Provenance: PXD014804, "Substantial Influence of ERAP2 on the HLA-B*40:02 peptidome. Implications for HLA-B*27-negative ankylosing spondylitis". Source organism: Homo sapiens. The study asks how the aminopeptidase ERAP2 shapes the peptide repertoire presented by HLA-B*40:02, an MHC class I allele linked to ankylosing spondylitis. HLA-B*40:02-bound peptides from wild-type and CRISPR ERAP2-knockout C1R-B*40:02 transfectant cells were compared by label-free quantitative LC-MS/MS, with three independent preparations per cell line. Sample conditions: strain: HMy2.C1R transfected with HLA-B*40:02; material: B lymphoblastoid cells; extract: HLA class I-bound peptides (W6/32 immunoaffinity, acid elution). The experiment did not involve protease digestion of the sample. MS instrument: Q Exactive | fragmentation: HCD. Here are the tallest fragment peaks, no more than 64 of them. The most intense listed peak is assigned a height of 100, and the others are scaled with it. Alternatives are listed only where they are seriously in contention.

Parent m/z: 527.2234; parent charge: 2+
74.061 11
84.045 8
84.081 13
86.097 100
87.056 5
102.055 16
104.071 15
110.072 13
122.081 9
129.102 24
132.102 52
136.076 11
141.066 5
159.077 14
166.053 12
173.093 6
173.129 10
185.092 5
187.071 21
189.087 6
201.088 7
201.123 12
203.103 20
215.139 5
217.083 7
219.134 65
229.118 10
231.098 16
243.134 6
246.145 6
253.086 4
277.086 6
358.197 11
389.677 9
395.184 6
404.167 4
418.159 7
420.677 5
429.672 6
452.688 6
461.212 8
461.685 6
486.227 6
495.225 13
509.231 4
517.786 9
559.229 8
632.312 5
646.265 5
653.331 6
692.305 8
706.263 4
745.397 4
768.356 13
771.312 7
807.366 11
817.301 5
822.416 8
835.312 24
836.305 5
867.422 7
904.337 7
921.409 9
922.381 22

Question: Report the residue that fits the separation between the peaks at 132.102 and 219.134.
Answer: The observed gap, 87.032, agrees with the residue mass of serine (S), 87.032.

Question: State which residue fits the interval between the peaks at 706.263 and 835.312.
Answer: The observed gap, 129.049, agrees with the residue mass of glutamate (E), 129.043.

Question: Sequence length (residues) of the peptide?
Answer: Length: 9 residues.

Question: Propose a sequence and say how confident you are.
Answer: M(ox)EKEDGESL 99%

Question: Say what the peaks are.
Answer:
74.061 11 unassigned
84.045 8 imm. E-H2O
84.081 13 imm. K-NH3
86.097 100 imm. L/I
87.056 5 unassigned
102.055 16 imm. E
104.071 15 unassigned
110.072 13 unassigned
122.081 9 unassigned
129.102 24 unassigned
132.102 52 y1
136.076 11 unassigned
141.066 5 unassigned
159.077 14 unassigned
166.053 12 unassigned
173.093 6 unassigned
173.129 10 unassigned
185.092 5 unassigned
187.071 21 unassigned
189.087 6 unassigned
201.088 7 unassigned
201.123 12 y2-H2O
203.103 20 unassigned
215.139 5 unassigned
217.083 7 unassigned
219.134 65 y2
229.118 10 unassigned
231.098 16 unassigned
243.134 6 unassigned
246.145 6 unassigned
253.086 4 unassigned
277.086 6 b2
358.197 11 unassigned
389.677 9 unassigned
395.184 6 unassigned
404.167 4 unassigned
418.159 7 b7^2
420.677 5 unassigned
429.672 6 unassigned
452.688 6 unassigned
461.212 8 unassigned
461.685 6 b8^2
486.227 6 unassigned
495.225 13 prec-CH4SO^2
509.231 4 unassigned
517.786 9 unassigned
559.229 8 unassigned
632.312 5 unassigned
646.265 5 unassigned
653.331 6 unassigned
692.305 8 unassigned
706.263 4 b6
745.397 4 unassigned
768.356 13 unassigned
771.312 7 b7-CH4SO
807.366 11 unassigned
817.301 5 b7-H2O
822.416 8 unassigned
835.312 24 b7
836.305 5 unassigned
867.422 7 unassigned
904.337 7 b8-H2O
921.409 9 unassigned
922.381 22 unassigned

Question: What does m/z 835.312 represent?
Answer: Ion: b7. m/z: 835.312. Corresponds to the first 7 residues (MEKEDGE), charge 1+.

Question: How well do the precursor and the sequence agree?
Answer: Computed m/z 527.2239, giving -0.9 ppm error.

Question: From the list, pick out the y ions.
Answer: y1 and y2.

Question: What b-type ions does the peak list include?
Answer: b2, b6, b7 and b8.